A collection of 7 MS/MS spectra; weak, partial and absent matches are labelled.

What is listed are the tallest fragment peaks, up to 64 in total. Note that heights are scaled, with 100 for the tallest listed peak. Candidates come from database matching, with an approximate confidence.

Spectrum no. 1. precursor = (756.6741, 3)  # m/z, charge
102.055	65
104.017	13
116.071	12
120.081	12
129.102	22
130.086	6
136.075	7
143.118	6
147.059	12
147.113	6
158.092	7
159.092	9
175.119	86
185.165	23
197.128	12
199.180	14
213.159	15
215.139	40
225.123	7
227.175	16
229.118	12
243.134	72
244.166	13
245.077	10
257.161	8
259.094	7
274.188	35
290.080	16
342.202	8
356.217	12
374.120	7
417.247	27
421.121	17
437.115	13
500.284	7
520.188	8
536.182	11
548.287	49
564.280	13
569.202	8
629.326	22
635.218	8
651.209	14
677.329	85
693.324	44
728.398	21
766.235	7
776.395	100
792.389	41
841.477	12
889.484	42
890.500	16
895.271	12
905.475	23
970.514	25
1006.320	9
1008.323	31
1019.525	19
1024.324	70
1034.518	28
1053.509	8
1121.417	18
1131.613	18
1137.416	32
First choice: C[+71.0371]DM[+15.9949]VDDEELLELVEME[+14.0157]VR
Reliability: low, 40%
Precursor neutral mass: 2267.000 Da
Assigned peaks: immonium E at 102.06; a1 at 147.06; y1-NH3 at 158.09; y1 at 175.12; internal LV-CO at 185.17; internal LL-CO at 199.18; internal LV at 213.16; internal EL-CO at 215.14; internal EL-H2O at 225.12; internal LL at 227.18; internal VE at 229.12; internal EL at 243.13; internal DE at 245.08; y2-NH3 at 257.16; internal EE at 259.09; y2 at 274.19; b2 at 290.08; internal ELV at 342.20; internal ELL at 356.22; internal DEE at 374.12; y3 at 417.25; b3 at 437.12; b4 at 536.18; y4 at 548.29; b5 at 651.21; y5 at 677.33; b6 at 766.24; y6 at 776.40; y7 at 889.48; b7 at 895.27; b8-H2O at 1006.32; b8 at 1024.32; y9 at 1131.61; b9 at 1137.42

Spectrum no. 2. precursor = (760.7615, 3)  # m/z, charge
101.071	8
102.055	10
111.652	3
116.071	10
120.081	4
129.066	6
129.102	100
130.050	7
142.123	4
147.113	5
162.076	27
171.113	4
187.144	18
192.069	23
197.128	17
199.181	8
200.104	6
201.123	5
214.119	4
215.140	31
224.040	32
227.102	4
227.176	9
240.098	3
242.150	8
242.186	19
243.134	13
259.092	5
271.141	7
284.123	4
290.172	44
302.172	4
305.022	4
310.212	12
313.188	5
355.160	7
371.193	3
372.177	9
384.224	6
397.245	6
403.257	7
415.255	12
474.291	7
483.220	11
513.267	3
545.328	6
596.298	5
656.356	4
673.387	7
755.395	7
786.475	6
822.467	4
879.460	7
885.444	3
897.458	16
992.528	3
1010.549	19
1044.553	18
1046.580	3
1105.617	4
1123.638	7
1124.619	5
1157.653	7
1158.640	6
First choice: ITLSPEGAQLLLEEIQAALKE(me)
Reliability: high, 85%
Taxon: Bacillus subtilis | Precursor neutral mass: 2279.263 Da
Assigned peaks: immonium Q at 101.07; immonium E at 102.06; internal GA at 129.07; y1 at 162.08; a2 at 187.14; b2-H2O at 197.13; internal LL-CO at 199.18; internal AQ at 200.10; internal LS at 201.12; b2 at 215.14; internal PE at 227.10; internal LL at 227.18; internal QL at 242.15; internal LK at 242.19; internal LE at 243.13; internal EE at 259.09; internal QAA at 271.14; internal PEG at 284.12; y2 at 290.17; internal TLS at 302.17; b3-H2O at 310.21; internal AQL at 313.19; internal PEGA at 355.16; internal EIQ at 371.19; internal LEE at 372.18; internal IQAA at 384.22; b4-H2O at 397.25; y3 at 403.26; b4 at 415.26; y4 at 474.29; internal PEGAQ at 483.22; y5 at 545.33; y6-NH3 at 656.36; y6 at 673.39; y7 at 786.48; b9-H2O at 879.46; b9 at 897.46; b10-H2O at 992.53; b10 at 1010.55; y9 at 1044.55; b11-H2O at 1105.62; b11 at 1123.64; y10 at 1157.65

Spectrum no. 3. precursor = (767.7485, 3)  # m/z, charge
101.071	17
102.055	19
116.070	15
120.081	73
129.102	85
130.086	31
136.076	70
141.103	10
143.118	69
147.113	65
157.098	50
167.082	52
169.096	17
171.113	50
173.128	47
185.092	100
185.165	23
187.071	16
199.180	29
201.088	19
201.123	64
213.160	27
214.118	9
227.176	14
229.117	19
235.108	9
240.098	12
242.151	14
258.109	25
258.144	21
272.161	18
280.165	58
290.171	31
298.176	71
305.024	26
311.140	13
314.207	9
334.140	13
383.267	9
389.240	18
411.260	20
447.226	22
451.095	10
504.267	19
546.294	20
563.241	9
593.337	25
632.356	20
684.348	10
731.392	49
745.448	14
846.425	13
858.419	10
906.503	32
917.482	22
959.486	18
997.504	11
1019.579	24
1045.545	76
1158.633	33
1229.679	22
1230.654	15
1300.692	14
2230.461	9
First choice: VAPSILSADFAALGNEIKDVE(me)K
Reliability: high, 90%
Taxon: Bacillus subtilis | Precursor neutral mass: 2300.224 Da
Assigned peaks: immonium E at 102.06; immonium F at 120.08; y1-H2O at 129.10; y1-NH3 at 130.09; a2 at 143.12; y1 at 147.11; b2 at 171.11; internal ALG at 242.15; y2-H2O at 272.16; internal PSI-H2O at 280.17; y2 at 290.17; internal PSI at 298.18; internal SIL at 314.21; internal ADF at 334.14; y3 at 389.24; internal PSIL at 411.26; y4 at 504.27; y5 at 632.36; y6 at 745.45; y17 2+ at 917.48; y9 at 1045.55; y10 at 1158.63; y11 at 1229.68; y12 at 1300.69

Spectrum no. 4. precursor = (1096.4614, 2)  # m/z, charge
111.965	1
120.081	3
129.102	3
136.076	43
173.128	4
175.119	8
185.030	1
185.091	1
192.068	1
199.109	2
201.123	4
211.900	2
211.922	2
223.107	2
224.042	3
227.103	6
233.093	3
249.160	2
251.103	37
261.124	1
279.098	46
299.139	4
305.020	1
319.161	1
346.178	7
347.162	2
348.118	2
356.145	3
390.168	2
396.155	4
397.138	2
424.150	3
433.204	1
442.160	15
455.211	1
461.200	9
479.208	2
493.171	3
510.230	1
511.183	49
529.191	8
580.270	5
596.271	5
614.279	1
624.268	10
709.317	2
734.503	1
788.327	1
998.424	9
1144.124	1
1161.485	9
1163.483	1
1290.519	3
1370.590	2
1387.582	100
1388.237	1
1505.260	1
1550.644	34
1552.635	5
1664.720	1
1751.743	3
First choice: no confident match
Precursor neutral mass: 2190.908 Da

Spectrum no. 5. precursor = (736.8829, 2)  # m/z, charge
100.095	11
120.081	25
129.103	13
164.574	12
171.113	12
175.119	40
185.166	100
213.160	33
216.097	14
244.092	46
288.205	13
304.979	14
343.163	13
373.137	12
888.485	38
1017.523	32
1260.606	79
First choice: IVNEETNE(me)ELIR
Reliability: very low, 20%
Other contenders: IVNEETNEE(me)LIR, very low, 20%
The doubt is over which residue is modified.
Precursor neutral mass: 1471.751 Da
Assigned peaks (top candidate): y1 at 175.12; a2 at 185.17; b2 at 213.16; internal TN at 216.10; internal NE at 244.09; y2 at 288.21; internal VNE at 343.16; internal NEE at 373.14; y7 at 888.49; y8 at 1017.52; y10 at 1260.61

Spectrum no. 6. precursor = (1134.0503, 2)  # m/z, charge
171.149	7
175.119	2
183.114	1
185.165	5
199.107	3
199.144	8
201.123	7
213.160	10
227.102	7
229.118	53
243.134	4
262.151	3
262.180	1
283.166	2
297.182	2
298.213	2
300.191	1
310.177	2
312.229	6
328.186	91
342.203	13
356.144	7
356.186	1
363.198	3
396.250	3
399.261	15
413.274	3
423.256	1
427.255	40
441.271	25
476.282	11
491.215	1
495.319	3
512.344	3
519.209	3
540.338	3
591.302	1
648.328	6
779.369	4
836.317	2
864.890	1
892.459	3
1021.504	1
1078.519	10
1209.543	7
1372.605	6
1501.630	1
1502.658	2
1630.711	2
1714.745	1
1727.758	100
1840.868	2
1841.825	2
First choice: no peptide assigned
Precursor neutral mass: 2266.086 Da

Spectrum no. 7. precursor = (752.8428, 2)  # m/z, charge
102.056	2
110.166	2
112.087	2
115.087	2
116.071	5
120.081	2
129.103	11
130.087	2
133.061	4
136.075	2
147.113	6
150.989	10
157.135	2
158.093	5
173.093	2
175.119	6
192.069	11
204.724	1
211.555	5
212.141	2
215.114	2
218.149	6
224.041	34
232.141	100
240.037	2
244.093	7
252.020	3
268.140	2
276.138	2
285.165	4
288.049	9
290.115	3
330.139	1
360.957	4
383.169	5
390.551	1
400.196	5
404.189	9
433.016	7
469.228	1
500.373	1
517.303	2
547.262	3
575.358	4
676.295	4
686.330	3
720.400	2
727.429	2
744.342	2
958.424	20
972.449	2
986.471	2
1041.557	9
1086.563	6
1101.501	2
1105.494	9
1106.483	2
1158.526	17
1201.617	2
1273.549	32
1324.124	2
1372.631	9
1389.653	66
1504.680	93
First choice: DQRFPNAE(me)EGDGR
Reliability: high, 85%
Other contenders: DQRFPNAEE(me)GDGR, very low, 5%
The doubt is over which residue is modified.
Taxon: Bacillus subtilis | Precursor neutral mass: 1503.671 Da
Assigned peaks (top candidate): immonium E at 102.06; immonium R-NH3 at 112.09; immonium F at 120.08; y1-NH3 at 158.09; y1 at 175.12; y2-NH3 at 215.11; y2 at 232.14; b2 at 244.09; internal QR at 285.17; y3-NH3 at 330.14; b3-NH3 at 383.17; b3 at 400.20; y4 at 404.19; b4 at 547.26; y6 at 676.30; y12-H2O 2+ at 686.33; y9 at 958.42; b8 at 972.45; b9 at 1101.50; y10 at 1105.49; b10 at 1158.53; b11 at 1273.55; y12-NH3 at 1372.63; y12 at 1389.65; precursor at 1504.68

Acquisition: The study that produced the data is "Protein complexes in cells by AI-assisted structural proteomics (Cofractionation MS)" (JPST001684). organism=Bacillus subtilis subsp. subtilis str. 168. Digestion enzyme: trypsin. The data come from Q Exactive.